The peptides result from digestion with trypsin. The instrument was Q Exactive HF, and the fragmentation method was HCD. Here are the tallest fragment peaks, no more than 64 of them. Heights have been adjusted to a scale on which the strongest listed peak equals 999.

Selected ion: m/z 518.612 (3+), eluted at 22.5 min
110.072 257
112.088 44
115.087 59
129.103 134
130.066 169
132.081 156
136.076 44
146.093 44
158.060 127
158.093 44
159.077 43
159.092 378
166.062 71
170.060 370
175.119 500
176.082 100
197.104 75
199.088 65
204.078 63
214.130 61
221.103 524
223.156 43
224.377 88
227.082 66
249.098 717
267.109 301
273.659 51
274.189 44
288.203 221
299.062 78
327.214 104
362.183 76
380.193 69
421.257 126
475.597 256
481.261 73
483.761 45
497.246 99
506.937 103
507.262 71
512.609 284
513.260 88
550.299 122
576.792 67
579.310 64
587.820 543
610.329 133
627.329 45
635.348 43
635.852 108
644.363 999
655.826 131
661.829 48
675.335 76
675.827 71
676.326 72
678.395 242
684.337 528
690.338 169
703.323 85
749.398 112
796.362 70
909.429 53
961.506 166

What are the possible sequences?
EHLGRPADKEFVR (near certain, 99%)

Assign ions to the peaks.
ion	m/z
immonium H	110.072
immonium R-NH3	112.088
y1-NH3	158.093
y1	175.119
int(GR)	214.130
b2-H2O	249.098
b2	267.109
y2	274.189
int(LGR)	327.214
b3-H2O	362.183
b3	380.193
y3	421.257
y12 3+	475.597
y8 2+	481.261
prec-H2O 3+	512.609
y4	550.299
y10-NH3 2+	579.310
y10 2+	587.820
y11-NH3 2+	635.852
y11 2+	644.363
y5	678.395
y8	961.506